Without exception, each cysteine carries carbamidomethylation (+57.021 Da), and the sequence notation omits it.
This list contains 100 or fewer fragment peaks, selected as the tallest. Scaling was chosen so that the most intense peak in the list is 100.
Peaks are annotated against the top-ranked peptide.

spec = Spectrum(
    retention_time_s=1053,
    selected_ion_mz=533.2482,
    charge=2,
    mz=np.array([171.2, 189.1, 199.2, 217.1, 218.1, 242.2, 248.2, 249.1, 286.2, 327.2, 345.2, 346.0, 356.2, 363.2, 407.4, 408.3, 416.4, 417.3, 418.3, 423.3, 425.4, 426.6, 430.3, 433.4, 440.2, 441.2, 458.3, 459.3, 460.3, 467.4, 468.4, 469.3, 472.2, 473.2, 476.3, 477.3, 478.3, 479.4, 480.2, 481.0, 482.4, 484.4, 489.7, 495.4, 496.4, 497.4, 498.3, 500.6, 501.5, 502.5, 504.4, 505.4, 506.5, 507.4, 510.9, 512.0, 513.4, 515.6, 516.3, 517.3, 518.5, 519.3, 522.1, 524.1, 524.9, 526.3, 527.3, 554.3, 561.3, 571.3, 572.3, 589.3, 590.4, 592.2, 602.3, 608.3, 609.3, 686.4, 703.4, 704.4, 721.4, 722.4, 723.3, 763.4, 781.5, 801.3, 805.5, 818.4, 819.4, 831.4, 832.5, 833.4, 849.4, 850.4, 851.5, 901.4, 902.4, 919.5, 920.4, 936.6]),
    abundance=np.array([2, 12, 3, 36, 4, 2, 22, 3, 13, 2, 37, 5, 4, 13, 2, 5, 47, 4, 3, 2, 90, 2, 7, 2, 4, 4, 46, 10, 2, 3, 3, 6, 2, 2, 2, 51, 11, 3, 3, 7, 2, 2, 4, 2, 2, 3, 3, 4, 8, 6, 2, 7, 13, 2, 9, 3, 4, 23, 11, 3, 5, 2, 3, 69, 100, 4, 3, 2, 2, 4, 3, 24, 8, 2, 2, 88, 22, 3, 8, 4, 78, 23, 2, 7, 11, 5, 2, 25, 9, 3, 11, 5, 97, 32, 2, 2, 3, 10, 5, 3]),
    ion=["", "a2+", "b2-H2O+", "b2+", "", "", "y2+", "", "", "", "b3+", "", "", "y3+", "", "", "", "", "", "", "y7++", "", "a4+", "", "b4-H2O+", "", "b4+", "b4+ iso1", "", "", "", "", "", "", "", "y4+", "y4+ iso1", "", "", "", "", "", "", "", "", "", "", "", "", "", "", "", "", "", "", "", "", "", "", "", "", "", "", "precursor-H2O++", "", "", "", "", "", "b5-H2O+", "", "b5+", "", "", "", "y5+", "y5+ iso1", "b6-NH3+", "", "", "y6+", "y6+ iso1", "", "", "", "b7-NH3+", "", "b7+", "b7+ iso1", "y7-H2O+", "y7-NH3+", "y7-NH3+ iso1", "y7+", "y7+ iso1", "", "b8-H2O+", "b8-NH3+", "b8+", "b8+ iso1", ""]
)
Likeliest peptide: SEQLMNDTK
Certainty: very strong, 99%
Elemental formula: C42H72N12O18S
Theoretical neutral mass: 1064.4808 Da
Precursor error: +1.0 ppm
Intensity explained: 67%
Backbone bonds with an ion: 7 of 8
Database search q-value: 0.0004
Neutral mass: 1064.482 Da
Stretches of unproven order: S1-E2

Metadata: The sample: run type: standard; material: synthetic tryptic peptide pool. Fragmentation by CID; spectra measured on Orbitrap Fusion ETD. Fragment tolerance: 0.5 m/z. These are synthetic peptides, not a digest.